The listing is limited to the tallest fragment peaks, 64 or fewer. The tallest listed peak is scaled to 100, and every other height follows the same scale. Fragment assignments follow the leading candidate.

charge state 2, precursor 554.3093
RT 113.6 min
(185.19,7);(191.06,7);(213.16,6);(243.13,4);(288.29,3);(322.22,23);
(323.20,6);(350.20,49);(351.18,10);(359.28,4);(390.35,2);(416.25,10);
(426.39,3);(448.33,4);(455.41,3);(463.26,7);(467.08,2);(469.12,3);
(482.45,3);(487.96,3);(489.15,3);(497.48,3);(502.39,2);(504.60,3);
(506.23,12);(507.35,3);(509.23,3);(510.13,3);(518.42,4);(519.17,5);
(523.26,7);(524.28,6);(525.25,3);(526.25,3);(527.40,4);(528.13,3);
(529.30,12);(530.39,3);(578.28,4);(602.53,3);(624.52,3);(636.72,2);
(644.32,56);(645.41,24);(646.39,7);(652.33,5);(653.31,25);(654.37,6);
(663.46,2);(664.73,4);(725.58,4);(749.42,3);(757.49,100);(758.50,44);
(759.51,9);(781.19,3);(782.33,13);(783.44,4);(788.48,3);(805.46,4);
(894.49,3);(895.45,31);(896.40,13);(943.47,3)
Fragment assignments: y7 (895.45), y5 (653.31), y6 (782.33), y7 13C (896.40), y4 (506.23), y5 13C (654.37), b2 (213.16), y3 (359.28), y6 13C (783.44), b4 (455.41), y4 13C (507.35), b6 (749.42)
Proposed peptides:
1. LVLEFFSSR[Label:13C(6)15N(4)] - 90%
Modified residues: a heavy SILAC label on R9; Calculated mass: 1106.6000 Da; Share of listed intensity explained: 20%; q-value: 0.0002; Source protein: Anaphase-promoting complex subunit 1 (ANAPC1, Q9H1A4); Residues: 1816-1824; Organism: Homo sapiens

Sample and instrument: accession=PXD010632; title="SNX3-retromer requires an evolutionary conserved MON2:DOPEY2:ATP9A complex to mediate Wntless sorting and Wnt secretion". The sample derives from Homo sapiens. Sample details: strain: RPE-1; material: cell lysate; extract: GFP nanotrap immunoprecipitation; silac channels: GFP (light), GFP-SNX3 (medium), GFP-SNX12 (heavy). Digestion was done with trypsin. Fragmentation was carried out by CID, with LTQ Orbitrap Velos as the instrument. The fragment scans are low resolution (about ±0.5 m/z).